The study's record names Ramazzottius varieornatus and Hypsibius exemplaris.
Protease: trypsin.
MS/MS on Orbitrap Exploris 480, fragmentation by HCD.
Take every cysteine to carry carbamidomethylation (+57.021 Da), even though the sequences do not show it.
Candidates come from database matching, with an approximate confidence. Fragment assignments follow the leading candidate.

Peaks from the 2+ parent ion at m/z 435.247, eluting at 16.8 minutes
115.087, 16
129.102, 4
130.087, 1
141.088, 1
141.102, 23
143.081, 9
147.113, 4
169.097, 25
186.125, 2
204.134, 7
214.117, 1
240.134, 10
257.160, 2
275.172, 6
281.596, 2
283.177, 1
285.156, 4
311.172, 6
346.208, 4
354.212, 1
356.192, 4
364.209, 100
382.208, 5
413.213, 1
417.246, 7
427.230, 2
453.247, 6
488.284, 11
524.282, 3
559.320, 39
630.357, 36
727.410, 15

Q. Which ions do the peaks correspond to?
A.
- y1+, 147.113
- y2+, 204.134
- y3+, 275.172
- y4+, 346.208
- y5+, 417.246
- y6+, 488.284
- y7+, 559.320
- y8+, 630.357
- y9+, 727.410
- y9++, 364.209
- b2+, 143.081
- b3+, 240.134
- b4+, 311.172
- b5+, 382.208
- b6+, 453.247
- b7+, 524.282
- y1-H2O+, 129.102
- y1-NH3+, 130.087
- y2-H2O+, 186.125
- y3-H2O+, 257.160
- a2+, 115.087
- a4+, 283.177
- a5+, 354.212
- int(AP-CO), 141.102
- int(AP), 169.097
- int(AAA), 214.117
- int(AAAA), 285.156

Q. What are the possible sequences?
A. AAPAAAAAAGK
Conf.: 99%

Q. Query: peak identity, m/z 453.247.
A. Ion b6+ is the peak at m/z 453.247: the first 6 residues (AAPAAA), charge 1+.

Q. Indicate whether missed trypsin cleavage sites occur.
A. There are none.